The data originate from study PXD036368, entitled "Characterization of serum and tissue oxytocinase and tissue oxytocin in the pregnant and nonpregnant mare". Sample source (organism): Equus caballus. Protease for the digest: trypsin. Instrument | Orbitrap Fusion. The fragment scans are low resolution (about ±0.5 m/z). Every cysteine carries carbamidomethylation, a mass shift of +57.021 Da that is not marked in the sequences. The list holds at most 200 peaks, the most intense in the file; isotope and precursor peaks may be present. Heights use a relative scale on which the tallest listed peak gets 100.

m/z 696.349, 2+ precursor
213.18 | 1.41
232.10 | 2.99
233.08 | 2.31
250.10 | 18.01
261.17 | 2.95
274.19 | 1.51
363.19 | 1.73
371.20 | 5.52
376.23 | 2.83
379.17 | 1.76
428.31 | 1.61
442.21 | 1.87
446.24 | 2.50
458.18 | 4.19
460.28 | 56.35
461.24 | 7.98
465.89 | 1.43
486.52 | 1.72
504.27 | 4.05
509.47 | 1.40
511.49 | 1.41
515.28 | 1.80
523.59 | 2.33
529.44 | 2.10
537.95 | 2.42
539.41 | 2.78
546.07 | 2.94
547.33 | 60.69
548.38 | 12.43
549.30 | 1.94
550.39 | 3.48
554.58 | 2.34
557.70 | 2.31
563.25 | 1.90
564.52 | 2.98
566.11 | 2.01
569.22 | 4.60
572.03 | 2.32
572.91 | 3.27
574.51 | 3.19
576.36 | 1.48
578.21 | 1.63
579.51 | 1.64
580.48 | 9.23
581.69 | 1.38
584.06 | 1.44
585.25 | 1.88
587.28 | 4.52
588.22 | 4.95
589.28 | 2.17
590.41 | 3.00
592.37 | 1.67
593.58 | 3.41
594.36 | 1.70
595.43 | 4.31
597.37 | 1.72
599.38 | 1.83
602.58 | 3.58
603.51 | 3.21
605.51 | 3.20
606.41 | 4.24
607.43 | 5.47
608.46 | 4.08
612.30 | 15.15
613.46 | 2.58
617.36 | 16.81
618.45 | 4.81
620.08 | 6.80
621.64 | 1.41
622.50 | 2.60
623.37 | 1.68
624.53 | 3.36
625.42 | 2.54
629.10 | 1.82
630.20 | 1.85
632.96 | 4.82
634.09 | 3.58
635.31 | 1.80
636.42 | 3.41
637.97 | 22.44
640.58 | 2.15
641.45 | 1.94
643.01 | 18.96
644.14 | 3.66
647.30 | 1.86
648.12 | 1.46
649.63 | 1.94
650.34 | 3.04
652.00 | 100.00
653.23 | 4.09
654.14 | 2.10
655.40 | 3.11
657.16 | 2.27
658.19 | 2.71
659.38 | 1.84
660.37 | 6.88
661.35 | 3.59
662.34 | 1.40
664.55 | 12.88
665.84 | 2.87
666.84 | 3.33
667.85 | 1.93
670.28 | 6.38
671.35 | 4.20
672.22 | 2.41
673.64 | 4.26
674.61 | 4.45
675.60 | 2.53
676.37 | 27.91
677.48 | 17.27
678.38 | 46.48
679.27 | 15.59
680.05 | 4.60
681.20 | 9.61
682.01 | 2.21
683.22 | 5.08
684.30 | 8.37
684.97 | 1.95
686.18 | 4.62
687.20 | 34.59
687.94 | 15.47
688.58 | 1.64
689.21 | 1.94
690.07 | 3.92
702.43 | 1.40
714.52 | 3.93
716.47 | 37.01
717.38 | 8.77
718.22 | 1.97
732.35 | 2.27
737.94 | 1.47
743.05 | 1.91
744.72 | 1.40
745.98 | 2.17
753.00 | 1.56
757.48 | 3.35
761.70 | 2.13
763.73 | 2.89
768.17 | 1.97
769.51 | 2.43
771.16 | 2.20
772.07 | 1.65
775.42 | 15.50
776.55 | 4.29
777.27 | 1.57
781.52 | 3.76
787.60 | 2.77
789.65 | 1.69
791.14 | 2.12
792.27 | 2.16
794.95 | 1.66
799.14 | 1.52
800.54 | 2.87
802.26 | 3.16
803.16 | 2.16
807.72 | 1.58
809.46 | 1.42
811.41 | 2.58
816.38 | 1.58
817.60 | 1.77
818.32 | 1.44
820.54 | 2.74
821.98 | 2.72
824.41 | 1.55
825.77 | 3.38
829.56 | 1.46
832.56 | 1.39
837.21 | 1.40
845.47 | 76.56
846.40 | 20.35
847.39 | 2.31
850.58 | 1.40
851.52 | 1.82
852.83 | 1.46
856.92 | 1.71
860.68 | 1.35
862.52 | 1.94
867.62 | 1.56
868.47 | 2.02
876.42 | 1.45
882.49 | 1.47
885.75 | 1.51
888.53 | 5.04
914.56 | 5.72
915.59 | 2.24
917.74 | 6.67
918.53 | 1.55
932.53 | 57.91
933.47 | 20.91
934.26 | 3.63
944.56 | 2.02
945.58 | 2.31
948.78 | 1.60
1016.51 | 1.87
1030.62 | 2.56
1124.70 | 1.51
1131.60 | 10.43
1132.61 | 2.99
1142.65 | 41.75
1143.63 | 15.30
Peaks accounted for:
b11++	652.00
b7	845.47
y5	547.33
b8	932.53
y4	460.28
b10	1142.65
b6	716.47
precursor-H2O++	687.20
y6	676.37
b8 iso1	933.47
b7 iso1	846.40
y2	250.10
b5	617.36
y7	775.42
b10 iso1	1143.63
y5 iso1	548.38
y10	1131.60
b6 iso1	717.38
y4 iso1	461.24
b8-H2O	914.56
y8	888.53
b5 iso1	618.45
y7 iso1	776.55
b4	504.27
y10 iso1	1132.61
y2-H2O	232.10
b2	261.17
b3	376.23
Likeliest peptide: LM[Oxidation]DKIVESPLCA (confidence 99%)
Monoisotopic mass: 1390.6836 Da | Explained intensity: 53% | Bond coverage: 9 of 11 | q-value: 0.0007 | Source protein: Uteroglobin (SCGB1A1A, I1VZ96) | Protein positions: 80-91 | Order not shown by the fragments: L1-M2, P9-L10